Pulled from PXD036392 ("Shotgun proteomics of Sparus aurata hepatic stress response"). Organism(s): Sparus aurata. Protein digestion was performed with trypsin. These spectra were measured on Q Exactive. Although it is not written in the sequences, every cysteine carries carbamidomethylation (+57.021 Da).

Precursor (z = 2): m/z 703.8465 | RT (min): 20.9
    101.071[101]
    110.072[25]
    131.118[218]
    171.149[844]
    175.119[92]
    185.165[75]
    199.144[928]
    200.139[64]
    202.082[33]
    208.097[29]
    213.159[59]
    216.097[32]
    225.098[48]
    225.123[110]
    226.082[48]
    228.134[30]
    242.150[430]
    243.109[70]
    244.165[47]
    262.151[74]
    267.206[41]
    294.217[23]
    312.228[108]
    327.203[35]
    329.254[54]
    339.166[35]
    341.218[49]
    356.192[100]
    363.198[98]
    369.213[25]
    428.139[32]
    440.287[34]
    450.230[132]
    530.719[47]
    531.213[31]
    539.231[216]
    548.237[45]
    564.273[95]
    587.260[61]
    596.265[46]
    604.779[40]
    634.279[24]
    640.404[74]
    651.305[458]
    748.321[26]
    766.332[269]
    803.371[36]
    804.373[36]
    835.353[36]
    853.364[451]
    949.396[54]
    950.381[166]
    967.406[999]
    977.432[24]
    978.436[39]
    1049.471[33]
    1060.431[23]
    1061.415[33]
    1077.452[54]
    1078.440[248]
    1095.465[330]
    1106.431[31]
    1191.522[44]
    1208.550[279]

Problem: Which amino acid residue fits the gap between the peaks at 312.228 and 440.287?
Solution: Taking the difference yields 128.059, in agreement with glutamine (Q), residue mass 128.059.

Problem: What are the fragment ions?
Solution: 175.119 y(1) | 262.151 y(2) | 363.198 y(3) | 450.230 y(4) | 564.273 y(5) | 651.305 y(6) | 766.332 y(7) | 853.364 y(8) | 967.406 y(9) | 1095.465 y(10) | 548.237 y(10)++ | 1208.550 y(11) | 604.779 y(11)++ | 199.144 b(2) | 312.228 b(3) | 440.287 b(4) | 634.279 y(6)-NH3 | 748.321 y(7)-H2O | 835.353 y(8)-H2O | 949.396 y(9)-H2O | 950.381 y(9)-NH3 | 1077.452 y(10)-H2O | 1078.440 y(10)-NH3 | 539.231 y(10)-H2O++ | 1191.522 y(11)-NH3 | 596.265 y(11)-NH3++ | 294.217 b(3)-H2O | 171.149 a(2) | 185.165 internal-VL-CO | 202.082 internal-NS | 213.159 internal-VL | 242.150 internal-LQ | 243.109 internal-QN | 341.218 internal-VLQ | 356.192 internal-LQN | 101.071 imm(Q)

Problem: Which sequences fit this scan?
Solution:
  VVLQNSDSNSTSR	99%

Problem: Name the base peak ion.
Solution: mz=967.406; ion=y(9); description=the last 9 residues (NSDSNSTSR), charge 1+

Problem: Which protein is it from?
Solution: Plakophilin 3b (LOC115579851, A0A671UC39), residues 592 to 604.

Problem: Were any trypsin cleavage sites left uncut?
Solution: Missed cleavages: none.

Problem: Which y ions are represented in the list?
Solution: y1, y2, y3, y4, y5, y6, y7, y8, y9, y10 and y11.